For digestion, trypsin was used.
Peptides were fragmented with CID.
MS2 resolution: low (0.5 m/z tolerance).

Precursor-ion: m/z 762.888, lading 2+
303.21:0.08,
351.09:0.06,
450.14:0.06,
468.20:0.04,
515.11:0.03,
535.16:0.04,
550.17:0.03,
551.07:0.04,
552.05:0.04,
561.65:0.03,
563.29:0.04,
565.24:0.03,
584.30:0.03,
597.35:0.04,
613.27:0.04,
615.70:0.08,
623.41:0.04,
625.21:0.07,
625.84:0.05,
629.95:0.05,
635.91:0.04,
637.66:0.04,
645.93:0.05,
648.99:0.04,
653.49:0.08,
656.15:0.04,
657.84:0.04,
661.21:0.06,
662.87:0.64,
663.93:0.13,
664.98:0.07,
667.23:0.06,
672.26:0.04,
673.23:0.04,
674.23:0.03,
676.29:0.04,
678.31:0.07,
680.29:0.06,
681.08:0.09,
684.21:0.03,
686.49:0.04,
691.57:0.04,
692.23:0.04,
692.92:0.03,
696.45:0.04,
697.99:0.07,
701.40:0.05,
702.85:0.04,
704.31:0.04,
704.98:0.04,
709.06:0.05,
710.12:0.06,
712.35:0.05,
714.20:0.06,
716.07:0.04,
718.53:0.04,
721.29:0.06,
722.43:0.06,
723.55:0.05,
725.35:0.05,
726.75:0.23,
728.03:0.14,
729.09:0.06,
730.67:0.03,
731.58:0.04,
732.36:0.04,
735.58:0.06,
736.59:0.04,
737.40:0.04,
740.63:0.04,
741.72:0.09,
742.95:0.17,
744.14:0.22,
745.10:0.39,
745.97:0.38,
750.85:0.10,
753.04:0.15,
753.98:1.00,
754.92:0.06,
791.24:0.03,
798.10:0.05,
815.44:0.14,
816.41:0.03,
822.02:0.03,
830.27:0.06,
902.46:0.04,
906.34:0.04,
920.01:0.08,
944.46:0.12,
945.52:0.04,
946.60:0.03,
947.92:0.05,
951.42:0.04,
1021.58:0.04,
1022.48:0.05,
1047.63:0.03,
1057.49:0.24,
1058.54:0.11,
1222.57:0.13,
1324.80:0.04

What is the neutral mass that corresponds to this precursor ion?
Evaluating 2 × (m/z − 1.00728) gives 1523.761 Da.

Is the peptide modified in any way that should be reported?
No, none to report.

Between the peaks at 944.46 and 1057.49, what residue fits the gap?
Subtraction gives 113.03, which matches the residue mass of leucine or isoleucine (L/I) (113.08).

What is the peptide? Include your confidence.
EAPAVIESYFDKR
Certainty: almost certain, 99%
Close rivals: none in contention

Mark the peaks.
* 753.98 = precursor-H2O(2+)
* 662.87 = y11(2+)
* 1057.49 = y8
* 815.44 = y6
* 1222.57 = b11
* 944.46 = y7
* 1058.54 = y8 13C
* 303.21 = y2
* 450.14 = b5-H2O
* 351.09 = b4-H2O
* 945.52 = y7 13C
* 468.20 = b5
* 563.29 = b6-H2O
* 816.41 = y6 13C
* 565.24 = y4

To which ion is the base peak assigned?
m/z 753.98: precursor-H2O(2+), the whole peptide after loss of water.